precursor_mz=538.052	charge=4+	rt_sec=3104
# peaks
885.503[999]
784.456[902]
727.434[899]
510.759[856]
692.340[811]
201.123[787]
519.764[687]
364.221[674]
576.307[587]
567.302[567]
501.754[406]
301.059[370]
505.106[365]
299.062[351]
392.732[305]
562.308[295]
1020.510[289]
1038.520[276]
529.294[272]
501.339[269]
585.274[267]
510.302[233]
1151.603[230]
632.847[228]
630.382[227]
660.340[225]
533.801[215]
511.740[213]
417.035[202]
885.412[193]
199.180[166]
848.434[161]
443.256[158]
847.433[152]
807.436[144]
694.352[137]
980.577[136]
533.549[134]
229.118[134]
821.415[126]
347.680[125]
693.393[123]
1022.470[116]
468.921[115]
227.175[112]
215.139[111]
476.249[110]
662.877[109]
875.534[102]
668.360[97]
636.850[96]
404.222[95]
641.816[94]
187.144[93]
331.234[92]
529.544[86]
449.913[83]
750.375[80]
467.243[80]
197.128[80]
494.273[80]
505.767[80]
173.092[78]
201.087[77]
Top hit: KVEHEALGSSLLTGPEGLLAK
Assignment confidence: very high, 99%
Not ruled out: none
Elemental formula: C95H161N25O31
Theoretical neutral mass: 2148.1790 Da
Matched intensity: 69%
Bonds covered: 13 of 20
Protein's organism: Homo sapiens
Neutral mass: 2148.179 Da
Peaks accounted for: 173.092 [int(EA-CO)] | 187.144 [int(LT-CO)] | 197.128 [int(LT-H2O)] | 199.180 [int(LL-CO)] | 201.087 [int(EA)] | 201.123 [y2-NH3] | 215.139 [int(LT)] | 227.175 [int(LL)] | 229.118 [int(VE)] | 331.234 [y3] | 347.680 [b6++] | 364.221 [y7++] | 392.732 [y8++] | 404.222 [b7++] | 443.256 [y9++] | 467.243 [b9-H2O++] | 476.249 [b9++] | 494.273 [b4] | 501.339 [y5] | 510.759 [b10-H2O++] | 519.764 [b10++] | 533.549 [parent-H2O++++] | 533.801 [parent-NH3++++] | 567.302 [b11-H2O++] | 576.307 [b11++] | 630.382 [y6] | 632.847 [b12++] | 662.877 [y14-H2O++] | 668.360 [b20+++] | 694.352 [b6] | 727.434 [y7] | 784.456 [y8] | 807.436 [b7] | 847.433 [b8-NH3] | 848.434 [b8-NH3 13C] | 885.503 [y9] | 980.577 [y10-H2O] | 1020.510 [b10-H2O] | 1038.520 [b10] | 1151.603 [b11]

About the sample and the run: The sample under study is from Homo sapiens. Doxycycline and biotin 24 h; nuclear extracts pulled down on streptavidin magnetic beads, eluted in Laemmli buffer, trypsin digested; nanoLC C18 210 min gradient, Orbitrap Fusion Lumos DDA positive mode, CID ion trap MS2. Recorded for this sample: strain: JVM2; material: nuclear protein extract; genotype: BioID2-SOX11 fusion; treatment: doxycycline 0.1 ug/mL and biotin 50 uM; time: 24 h; extract: streptavidin pull-down of biotinylated proteins. Digestion enzyme: trypsin. Recorded with HCD fragmentation (instrument: Orbitrap Fusion Lumos).